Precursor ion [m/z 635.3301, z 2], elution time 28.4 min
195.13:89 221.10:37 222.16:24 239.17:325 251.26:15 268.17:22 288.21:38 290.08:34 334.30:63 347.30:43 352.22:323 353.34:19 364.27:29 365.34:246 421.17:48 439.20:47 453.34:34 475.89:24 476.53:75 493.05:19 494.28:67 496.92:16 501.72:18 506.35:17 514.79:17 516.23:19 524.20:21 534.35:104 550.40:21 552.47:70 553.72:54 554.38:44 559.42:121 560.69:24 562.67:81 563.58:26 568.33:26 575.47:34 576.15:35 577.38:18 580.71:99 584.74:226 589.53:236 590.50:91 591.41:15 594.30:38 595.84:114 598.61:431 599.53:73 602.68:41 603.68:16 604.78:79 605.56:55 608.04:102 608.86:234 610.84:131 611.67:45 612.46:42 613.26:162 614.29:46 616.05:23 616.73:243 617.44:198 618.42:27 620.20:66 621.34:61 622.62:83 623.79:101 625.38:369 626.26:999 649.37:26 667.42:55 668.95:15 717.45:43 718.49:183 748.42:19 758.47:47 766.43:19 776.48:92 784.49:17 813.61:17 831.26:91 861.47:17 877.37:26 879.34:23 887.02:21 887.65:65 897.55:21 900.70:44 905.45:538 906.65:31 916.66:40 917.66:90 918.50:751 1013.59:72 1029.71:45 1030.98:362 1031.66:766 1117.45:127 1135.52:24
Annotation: b2-18 (221.10) | b2 (239.17) | y2 (268.17) | b3-18 (334.30) | y3-18 (347.30) | b3 (352.22) | b3 isotope (353.34) | y3 (365.34) | b4-18 (421.17) | b4 (439.20) | y4 (494.28) | b5-18 (534.35) | b5 (552.47) | b10^2+ (559.42) | y10^2+ (584.74) | y5-18 (613.26) | precursor-18^2+ (626.26) | y6 (718.49) | b7-18 (758.47) | b7 (776.48) | y7 (831.26) | b8 (905.45) | b8 isotope (906.65) | y8 (918.50) | y9-18 (1013.59) | y9 (1031.66) | b10 (1117.45)
Peptide call: THLSLSHEPDK(+6) (high, 99%)
Modified residues: a heavy SILAC label on K11
Formula: C48[13C]6H86N16O19
Monoisotopic mass: 1268.6456 Da
Matched intensity: 53%
Backbone bonds with an ion: 9 of 10
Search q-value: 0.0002
Protein match: Monofunctional C1-tetrahydrofolate synthase, mitochondrial (Mthfd1l, Q3V3R1)
Position in protein: 909-919
Observed mass: 1268.646 Da

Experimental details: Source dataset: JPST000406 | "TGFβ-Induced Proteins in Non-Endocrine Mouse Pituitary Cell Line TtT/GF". Species: Mus musculus. Conditions of this sample: strain: TtT/GF; material: cultured cells; silac mix: vehicle (light) and SB431542 TGFβ receptor I inhibitor (heavy); fraction: fraction 12. Peptides were generated by digestion with trypsin. Acquisition instrument: LTQ Orbitrap. Expect fragment mass errors of up to 0.5 m/z.